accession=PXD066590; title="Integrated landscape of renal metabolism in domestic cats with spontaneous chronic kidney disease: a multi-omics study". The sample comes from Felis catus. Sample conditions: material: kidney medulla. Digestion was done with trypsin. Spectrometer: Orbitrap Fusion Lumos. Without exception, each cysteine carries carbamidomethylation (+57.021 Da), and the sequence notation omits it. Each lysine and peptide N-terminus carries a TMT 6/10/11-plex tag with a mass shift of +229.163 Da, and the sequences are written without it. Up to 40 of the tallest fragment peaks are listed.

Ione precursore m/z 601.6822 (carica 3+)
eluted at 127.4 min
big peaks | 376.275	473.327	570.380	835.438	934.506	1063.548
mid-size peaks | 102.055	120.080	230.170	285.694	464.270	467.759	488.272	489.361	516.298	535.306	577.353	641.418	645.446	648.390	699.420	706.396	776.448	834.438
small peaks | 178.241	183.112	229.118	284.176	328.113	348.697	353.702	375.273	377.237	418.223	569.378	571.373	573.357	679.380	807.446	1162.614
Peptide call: FSIEEVEVAPPK (99%)
PTMs: only the fixed ones | Molecular formula: C78[13C]8H137N15[15N]2O24 | Calculated monoisotopic mass: 1802.0231 Da | Precursor mass error: +0.9 ppm | Bonds covered: 11 of 11 | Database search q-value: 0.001 | Measured neutral mass: 1802.025 Da | Cleavage: one end was not made by the enzyme
Ion assignments:
376.275	y1
473.327	y2
570.380	y3
285.694	y3++
641.418	y4
377.237	b1
464.270	b2
577.353	b3
706.396	b4
835.438	b5
934.506	b6
1063.548	b7
1162.614	b8
807.446	a5
229.118	EV internal
102.055	E immonium
120.080	F immonium
230.170	intact tag